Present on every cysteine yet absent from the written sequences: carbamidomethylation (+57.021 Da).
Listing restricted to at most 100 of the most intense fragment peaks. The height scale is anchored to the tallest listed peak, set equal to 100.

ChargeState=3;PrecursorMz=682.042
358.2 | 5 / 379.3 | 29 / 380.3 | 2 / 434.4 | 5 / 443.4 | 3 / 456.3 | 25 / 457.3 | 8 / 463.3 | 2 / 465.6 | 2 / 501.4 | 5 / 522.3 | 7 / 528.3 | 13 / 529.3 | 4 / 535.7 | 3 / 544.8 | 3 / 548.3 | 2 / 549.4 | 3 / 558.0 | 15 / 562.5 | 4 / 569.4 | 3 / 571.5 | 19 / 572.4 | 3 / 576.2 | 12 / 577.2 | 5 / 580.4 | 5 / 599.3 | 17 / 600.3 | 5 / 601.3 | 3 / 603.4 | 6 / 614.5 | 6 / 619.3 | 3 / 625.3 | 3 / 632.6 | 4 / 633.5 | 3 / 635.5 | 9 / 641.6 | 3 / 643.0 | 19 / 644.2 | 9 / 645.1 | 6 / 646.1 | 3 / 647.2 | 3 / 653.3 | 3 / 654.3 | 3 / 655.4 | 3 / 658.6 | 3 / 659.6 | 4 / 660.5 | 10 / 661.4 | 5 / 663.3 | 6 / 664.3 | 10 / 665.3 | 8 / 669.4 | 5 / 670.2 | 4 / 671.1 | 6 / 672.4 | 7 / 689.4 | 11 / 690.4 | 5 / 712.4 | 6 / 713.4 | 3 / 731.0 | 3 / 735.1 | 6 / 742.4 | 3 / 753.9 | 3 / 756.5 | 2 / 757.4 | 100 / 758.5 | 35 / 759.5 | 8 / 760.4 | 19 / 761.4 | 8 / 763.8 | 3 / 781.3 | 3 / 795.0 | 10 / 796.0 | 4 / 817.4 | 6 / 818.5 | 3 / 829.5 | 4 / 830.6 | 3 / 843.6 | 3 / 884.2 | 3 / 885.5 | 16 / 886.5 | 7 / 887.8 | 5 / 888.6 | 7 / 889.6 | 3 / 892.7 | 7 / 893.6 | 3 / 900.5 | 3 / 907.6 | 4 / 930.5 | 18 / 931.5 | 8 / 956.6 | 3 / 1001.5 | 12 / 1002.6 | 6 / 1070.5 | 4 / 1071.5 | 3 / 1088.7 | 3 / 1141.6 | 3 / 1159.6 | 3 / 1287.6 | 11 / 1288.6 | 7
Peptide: IFSDLLAGLASAQPGFPLAR
Confidence: confident
Theoretical neutral mass: 2043.1153 Da
Intensity explained: 59%
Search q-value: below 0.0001
Observed mass: 2043.104 Da
Order taken from the database: I1-L5, P17-R20
Ion assignments:
456.3,y4
603.4,y5
660.5,y6
757.4,y7
379.3,y7++
885.5,y8
956.6,y9
558.0,y11++
643.0,y13++
576.2,b5
689.4,b6
760.4,b7
817.4,b8
930.5,b9
1001.5,b10
1159.6,b12
1287.6,b13
795.0,b16++
742.4,b7-H2O
571.5,b12-H2O++
635.5,b13-H2O++
457.3,y4 isotope
577.2,b5 isotope
690.4,b6 isotope
758.5,y7 isotope
761.4,b7 isotope
818.5,b8 isotope
886.5,y8 isotope
931.5,b9 isotope
1002.6,b10 isotope
1288.6,b13 isotope

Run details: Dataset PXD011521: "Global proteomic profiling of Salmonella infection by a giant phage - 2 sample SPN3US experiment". Protease for the digest: trypsin. Mass spectrometer: LTQ Orbitrap Velos. MS2 resolution: low (0.5 m/z tolerance).